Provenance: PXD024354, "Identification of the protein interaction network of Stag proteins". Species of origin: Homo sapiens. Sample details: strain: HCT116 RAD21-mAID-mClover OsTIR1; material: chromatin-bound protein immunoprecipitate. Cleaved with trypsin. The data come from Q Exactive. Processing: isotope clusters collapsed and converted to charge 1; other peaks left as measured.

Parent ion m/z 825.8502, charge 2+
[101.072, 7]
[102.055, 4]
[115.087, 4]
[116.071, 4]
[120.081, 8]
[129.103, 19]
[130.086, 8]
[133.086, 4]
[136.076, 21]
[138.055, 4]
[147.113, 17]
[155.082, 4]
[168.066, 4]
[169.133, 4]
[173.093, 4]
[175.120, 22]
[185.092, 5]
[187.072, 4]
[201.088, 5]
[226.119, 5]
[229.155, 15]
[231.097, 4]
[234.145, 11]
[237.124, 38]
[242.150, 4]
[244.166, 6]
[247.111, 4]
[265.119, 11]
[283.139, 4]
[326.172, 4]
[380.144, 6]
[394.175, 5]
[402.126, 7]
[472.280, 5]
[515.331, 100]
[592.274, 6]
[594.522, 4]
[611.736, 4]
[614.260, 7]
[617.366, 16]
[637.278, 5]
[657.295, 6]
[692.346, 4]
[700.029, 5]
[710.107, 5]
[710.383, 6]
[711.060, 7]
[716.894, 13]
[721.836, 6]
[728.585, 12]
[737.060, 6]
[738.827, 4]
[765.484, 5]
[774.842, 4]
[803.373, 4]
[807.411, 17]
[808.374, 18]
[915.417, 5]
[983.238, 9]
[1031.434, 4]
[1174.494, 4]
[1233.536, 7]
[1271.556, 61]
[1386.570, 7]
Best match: TYDPSGDSTLPTC[Carbamidomethyl]SK with a sodium ion in place of a proton (+21.982 Da) (unlocalised) (confidence 90%)
Source protein: Nucleolar protein 58 (NOP58, Q9Y2X3)
Organism: Homo sapiens
Peak annotations: [(129.103, "y(1)-H2O"), (130.086, "y(1)-NH3"), (136.076, "Imm-Y"), (147.113, "y(1)"), (234.145, "y(2)"), (237.124, "a(2)"), (247.111, "b(2)-H2O"), (265.119, "b(2)"), (380.144, "b(3)"), (394.175, "y(3)"), (592.274, "y(5)"), (1174.494, "y(11)"), (1271.556, "y(12)"), (1386.570, "y(13)")]